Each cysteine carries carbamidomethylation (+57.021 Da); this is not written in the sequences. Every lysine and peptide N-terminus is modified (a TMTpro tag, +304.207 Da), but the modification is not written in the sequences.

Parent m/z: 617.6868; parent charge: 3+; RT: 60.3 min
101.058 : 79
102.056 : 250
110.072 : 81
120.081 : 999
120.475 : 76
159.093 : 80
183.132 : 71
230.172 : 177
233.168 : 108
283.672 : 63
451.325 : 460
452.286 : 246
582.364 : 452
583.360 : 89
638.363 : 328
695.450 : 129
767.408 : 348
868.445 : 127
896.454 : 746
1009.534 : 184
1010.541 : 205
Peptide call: FWEELFLMK, 0.99
PTMs: only the fixed ones
Elemental formula: C78[13C]14H137N13[15N]4O20S
Calculated mass: 1850.0298 Da
Explained intensity: 84%
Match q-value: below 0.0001
From protein: Armadillo-like helical domain-containing protein 3 (Armh3, Q6PD19)
Protein's organism: Mus musculus
Precursor neutral mass: 1850.039 Da
Assigned peaks: 102.056 = imm(E); 120.081 = imm(F); 159.093 = imm(W); 451.325 = y1; 452.286 = b1; 582.364 = y2; 638.363 = b2; 695.450 = y3; 767.408 = b3; 896.454 = b4; 1009.534 = b5; 1010.541 = b5 isotope

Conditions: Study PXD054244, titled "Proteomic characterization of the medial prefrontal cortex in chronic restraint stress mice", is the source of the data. The sample was obtained from Mus musculus. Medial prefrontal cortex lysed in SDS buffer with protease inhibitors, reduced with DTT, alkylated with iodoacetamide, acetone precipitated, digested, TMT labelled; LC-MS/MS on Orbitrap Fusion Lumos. Experimental condition: material: medial prefrontal cortex. enzyme=trypsin. Acquisition was done on Orbitrap Fusion Lumos.